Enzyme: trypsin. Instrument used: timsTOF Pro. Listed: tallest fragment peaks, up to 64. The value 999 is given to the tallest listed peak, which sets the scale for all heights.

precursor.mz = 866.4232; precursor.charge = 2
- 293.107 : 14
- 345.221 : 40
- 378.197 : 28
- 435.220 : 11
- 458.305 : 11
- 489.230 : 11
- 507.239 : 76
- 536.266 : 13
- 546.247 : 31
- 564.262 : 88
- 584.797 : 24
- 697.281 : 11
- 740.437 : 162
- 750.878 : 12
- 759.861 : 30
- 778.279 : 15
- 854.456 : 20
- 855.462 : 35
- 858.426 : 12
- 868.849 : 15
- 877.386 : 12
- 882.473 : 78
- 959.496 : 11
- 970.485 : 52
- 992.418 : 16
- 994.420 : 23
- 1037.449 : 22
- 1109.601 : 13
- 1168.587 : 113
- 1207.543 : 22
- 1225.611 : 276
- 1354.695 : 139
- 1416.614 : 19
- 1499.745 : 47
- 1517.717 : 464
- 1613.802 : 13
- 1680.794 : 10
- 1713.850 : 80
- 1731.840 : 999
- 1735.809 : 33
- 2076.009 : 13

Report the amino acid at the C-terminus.
R (arginine).

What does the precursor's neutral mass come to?
The expression (m/z − 1.00728) × 2 evaluates to 1730.832 Da.

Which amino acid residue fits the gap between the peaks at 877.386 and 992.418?
A difference of 115.032 is observed; it matches aspartate (D), residue mass 115.027.

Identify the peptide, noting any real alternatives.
{"TLYEGPTDDPNAIGIR": "secure"}

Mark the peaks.
1731.840 is prec, 1517.717 is y14, 1225.611 is y12, 740.437 is y7, 1168.587 is y11, 564.262 is b5, 507.239 is b4, 970.485 is y9, 345.221 is y3, 855.462 is y8, 546.247 is b5-H2O, 378.197 is b3, 584.797 is y11²⁺, 992.418 is b9, 536.266 is y10²⁺, 877.386 is b8, 458.305 is y4, 489.230 is b4-H2O